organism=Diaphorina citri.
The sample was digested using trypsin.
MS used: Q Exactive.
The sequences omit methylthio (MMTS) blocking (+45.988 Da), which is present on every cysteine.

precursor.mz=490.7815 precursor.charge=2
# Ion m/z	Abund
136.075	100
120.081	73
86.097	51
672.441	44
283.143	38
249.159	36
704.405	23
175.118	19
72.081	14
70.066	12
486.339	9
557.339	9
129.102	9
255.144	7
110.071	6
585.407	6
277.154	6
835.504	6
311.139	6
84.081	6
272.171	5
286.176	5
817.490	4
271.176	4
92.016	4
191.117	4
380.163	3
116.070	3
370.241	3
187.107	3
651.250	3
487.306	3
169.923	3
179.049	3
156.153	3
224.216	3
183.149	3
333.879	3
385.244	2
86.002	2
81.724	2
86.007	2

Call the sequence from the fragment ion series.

Given a precursor m/z of 490.7815 and a charge of 2+, the neutral mass equals 979.548 Da.

y ions read from the C-terminal end; the starting point is water plus a proton (19.018):
y1 175.118: +156.100 = R
y2 272.171: +97.053 = P
y? 557.339: +285.168 = a gap that this step does not resolve
y? 704.405: +147.066 = F
y? 817.490: +113.085 = L/I
From the last y ion to the whole peptide (MH+): 163.07 = Y

Result: YLF[gap 285.168]PR, incomplete where a mass is shown. Read L as L or I.

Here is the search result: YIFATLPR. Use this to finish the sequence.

- ATL: calculated 285.169, observed 285.168
Peptide mass: 979.549 Da (calculated).

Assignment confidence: very high
Ion assignments: 70.066 P immonium; 86.097 L/I immonium; 120.081 F immonium; 136.075 Y immonium; 175.118 y(1); 249.159 a(2); 255.144 y(2)-NH3; 272.171 y(2); 277.154 b(2); 286.176 int. ATL; 557.339 y(5); 704.405 y(6); 817.490 y(7)